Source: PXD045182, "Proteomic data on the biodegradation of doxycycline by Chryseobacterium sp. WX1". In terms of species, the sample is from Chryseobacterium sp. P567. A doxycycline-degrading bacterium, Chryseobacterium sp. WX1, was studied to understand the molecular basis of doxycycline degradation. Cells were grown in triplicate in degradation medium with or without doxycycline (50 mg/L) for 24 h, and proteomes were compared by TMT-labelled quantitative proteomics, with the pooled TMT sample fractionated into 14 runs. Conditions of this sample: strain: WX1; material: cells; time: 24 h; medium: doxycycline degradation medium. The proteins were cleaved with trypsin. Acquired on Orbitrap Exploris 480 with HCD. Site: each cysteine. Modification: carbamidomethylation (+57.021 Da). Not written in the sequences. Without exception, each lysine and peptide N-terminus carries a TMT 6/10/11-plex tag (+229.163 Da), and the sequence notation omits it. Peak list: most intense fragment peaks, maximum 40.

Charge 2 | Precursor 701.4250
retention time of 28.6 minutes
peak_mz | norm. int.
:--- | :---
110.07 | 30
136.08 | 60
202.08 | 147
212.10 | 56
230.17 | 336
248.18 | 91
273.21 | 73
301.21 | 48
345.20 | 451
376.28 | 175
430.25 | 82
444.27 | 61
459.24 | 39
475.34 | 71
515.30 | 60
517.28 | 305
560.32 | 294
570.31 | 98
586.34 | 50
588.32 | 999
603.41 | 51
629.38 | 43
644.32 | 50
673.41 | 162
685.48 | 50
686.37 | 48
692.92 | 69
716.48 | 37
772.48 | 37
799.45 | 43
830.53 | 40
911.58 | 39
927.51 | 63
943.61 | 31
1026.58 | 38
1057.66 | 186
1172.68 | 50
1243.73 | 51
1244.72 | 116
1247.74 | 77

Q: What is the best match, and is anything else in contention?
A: N[Deamidated]NINLQVK
Confidence: 99%

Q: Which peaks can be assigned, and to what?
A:
230.17	intact tag
345.20	b1
376.28	y1
459.24	b2
475.34	y2
603.41	y3
686.37	b4
692.92	precursor-NH3^2
716.48	y4
799.45	b5
830.53	y5
927.51	b6
943.61	y6
1026.58	b7
1057.66	y7

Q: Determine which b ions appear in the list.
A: b1, b2, b4, b5, b6 and b7.

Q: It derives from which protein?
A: ROK family protein (EU348_17805, A0A411DRG3, Chryseobacterium indologenes), residues 257 to 264; the same sequence is also encoded elsewhere (other genes: 1).

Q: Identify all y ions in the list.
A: y1, y2, y3, y4, y5, y6 and y7.